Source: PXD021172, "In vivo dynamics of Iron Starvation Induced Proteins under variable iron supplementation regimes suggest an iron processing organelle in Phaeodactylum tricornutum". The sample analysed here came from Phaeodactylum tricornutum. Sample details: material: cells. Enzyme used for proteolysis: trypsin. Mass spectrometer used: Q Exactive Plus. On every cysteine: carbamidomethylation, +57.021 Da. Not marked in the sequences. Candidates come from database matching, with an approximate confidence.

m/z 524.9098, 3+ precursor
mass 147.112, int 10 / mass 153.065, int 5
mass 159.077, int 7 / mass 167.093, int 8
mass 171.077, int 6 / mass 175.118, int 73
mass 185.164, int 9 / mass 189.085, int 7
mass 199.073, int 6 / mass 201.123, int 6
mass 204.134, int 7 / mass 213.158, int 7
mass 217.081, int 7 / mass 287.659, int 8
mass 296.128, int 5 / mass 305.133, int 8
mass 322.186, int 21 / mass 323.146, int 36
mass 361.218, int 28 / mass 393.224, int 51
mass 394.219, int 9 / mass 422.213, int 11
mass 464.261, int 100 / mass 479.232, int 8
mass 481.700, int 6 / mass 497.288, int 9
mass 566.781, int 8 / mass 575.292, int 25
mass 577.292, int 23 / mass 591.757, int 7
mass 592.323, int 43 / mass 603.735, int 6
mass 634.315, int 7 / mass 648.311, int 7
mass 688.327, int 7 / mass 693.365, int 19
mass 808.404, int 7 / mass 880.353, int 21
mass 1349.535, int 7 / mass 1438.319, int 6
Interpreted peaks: [(175.118, "y1"), (189.085, "internal-DT-CO"), (199.073, "internal-DT-H2O"), (217.081, "internal-DT"), (305.133, "b3-H2O"), (322.186, "y2"), (323.146, "b3"), (393.224, "y3"), (394.219, "a4"), (422.213, "b4"), (464.261, "y4"), (479.232, "b5"), (575.292, "y5-NH3"), (592.323, "y5"), (693.365, "y6"), (808.404, "y7"), (880.353, "b9")]
Candidate peptides:
1. GQHVGGNDDTQAAFR (99%)
Modified residues: none
Formula: C64H97N23O24
Monoisotopic mass: 1571.7077 Da
Precursor error: -0.1 ppm
Intensity explained: 69%
Cleavages seen: 10 of 14
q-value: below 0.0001
Source protein: Glutaredoxin (GLRX1, B7GDY5)
Neutral mass: 1571.708 Da